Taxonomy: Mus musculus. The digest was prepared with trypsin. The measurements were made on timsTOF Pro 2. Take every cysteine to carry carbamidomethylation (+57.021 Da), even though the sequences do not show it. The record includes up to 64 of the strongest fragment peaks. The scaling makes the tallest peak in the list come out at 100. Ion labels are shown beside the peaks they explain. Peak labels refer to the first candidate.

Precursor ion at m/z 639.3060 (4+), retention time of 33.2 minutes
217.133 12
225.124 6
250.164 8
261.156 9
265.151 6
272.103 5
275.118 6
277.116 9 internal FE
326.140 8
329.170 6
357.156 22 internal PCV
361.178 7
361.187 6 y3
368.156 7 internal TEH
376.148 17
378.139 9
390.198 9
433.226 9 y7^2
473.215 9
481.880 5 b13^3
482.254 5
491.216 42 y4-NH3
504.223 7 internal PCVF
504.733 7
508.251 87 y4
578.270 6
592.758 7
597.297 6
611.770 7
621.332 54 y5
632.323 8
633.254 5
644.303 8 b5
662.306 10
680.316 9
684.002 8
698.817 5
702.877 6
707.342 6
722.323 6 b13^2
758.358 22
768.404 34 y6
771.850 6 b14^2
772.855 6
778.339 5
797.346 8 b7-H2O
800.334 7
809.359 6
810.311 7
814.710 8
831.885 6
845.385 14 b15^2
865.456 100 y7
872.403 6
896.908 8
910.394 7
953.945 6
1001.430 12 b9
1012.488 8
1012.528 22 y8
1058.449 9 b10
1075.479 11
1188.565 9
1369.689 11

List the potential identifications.
  LYTEHGNGEGKPCVFPFIFEGR, 0.99

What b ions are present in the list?
b5, b9, b10, b13, b14 and b15.

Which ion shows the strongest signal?
The identity of the m/z 865.456 peak is y7: the last 7 residues (PFIFEGR), charge 1+.

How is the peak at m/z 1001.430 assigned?
m/z 1001.430 is b9: the first 9 residues (LYTEHGNGE), charge 1+.